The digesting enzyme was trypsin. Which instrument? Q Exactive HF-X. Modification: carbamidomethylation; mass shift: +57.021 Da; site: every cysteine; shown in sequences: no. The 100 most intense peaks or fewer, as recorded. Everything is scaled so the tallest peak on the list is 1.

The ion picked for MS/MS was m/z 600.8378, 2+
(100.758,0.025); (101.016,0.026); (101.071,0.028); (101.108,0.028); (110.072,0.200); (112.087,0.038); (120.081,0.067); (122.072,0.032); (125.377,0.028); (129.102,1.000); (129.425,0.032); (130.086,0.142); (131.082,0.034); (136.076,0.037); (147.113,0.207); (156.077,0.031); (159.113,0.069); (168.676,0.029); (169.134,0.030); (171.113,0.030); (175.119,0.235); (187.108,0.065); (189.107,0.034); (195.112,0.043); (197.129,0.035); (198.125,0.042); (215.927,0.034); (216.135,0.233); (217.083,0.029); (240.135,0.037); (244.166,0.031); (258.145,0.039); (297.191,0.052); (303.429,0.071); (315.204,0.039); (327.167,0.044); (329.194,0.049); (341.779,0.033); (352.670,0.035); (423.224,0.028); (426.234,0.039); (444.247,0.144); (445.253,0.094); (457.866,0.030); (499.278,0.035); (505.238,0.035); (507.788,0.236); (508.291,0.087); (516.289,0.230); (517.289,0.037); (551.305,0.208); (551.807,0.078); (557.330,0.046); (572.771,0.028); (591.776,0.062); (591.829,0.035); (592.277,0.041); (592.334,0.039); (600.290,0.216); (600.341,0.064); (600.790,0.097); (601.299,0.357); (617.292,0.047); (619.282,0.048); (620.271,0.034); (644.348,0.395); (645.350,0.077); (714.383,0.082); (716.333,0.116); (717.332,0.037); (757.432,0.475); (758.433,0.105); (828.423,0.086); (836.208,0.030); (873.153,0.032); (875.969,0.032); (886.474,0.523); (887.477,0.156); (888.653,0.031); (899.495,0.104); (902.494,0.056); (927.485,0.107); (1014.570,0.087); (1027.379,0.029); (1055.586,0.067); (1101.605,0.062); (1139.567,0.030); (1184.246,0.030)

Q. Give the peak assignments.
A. 175.119 = y1 +R, 516.289 = y5, 644.348 = y6 +Q, 757.432 = y7 +L, 886.474 = y8 +E, 1014.570 = y9 +K, 507.788 = y9++, 1101.605 = y10 +S, 551.305 = y10++, 187.108 = b2 +VS, 315.204 = b3 +K, 444.247 = b4 +E, 557.330 = b5 +L, 499.278 = y9-NH3++, 297.191 = b3-H2O, 426.234 = b4-H2O, 159.113 = a2, 591.829 = p-H2O++, 198.125 = internal-SK-H2O, 216.135 = internal-SK, 240.135 = internal-KE-H2O, 258.145 = internal-KE, 101.071 = immonium Q, 101.108 = immonium K, 112.087 = immonium R-NH3, 508.291 = y9++ 13C, 517.289 = y5 13C, 551.807 = y10++ 13C, 592.334 = p-H2O++ 13C, 645.350 = y6 13C, 758.433 = y7 13C, 887.477 = y8 13C

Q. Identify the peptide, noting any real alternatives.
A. VSKELQAAQAR
ID confidence: 99%

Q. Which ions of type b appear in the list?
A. b2, b3, b4 and b5.